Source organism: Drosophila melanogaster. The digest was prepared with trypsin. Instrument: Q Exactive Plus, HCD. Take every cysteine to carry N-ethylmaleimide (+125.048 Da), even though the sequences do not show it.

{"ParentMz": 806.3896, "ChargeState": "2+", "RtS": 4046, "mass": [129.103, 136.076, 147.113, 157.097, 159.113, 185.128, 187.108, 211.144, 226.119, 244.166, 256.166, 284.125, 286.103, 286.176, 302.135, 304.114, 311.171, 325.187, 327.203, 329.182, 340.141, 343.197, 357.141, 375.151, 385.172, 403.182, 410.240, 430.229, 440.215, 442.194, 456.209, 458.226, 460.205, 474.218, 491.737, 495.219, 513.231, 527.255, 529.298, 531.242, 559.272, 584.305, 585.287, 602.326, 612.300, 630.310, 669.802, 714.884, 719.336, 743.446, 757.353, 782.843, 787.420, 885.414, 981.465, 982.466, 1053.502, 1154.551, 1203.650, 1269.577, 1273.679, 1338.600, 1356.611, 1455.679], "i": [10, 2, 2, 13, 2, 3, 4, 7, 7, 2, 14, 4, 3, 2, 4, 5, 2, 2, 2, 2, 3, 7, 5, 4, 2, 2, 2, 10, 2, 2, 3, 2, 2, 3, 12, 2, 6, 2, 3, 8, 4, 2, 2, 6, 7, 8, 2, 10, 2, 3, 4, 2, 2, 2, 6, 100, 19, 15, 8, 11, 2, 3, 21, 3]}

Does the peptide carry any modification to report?
Yep: a heavy SILAC label on R15.

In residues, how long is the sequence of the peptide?
The peptide has 15 residues.

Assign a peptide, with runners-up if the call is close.
- GVVSDTAPQCVSSAR(+10), probability 0.99

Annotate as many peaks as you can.
a2	129.103
b2	157.097
int VS-CO	159.113
y1	185.128
int VS	187.108
int PQ	226.119
b3	256.166
int VSD-H2O	284.125
int SDT-H2O	286.103
int VVS	286.176
int VSD	302.135
int SDT	304.114
b4-H2O	325.187
b4	343.197
int SDTA	375.151
int DTAP	385.172
int VSDT	403.182
y4	430.229
b5-H2O	440.215
b5	458.226
y8++	491.737
y9++	527.255
y5	529.298
b6	559.272
b7-H2O	612.300
b7	630.310
y12-H2O++	669.802
y13-H2O++	719.336
y6	757.353
y7	885.414
y8	982.466
y9	1053.502
y10	1154.551
b12	1269.577
b13-H2O	1338.600
b13	1356.611
y13	1455.679

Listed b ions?
b2, b3, b4, b5, b6, b7, b12 and b13.

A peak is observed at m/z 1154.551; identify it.
At m/z 1154.551: y10, corresponding to the last 10 residues (TAPQCVSSAR), charge 1+.

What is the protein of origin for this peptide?
2-hydroxyacyl-CoA lyase (Hacl, Q7K3B7), residues 242 to 256.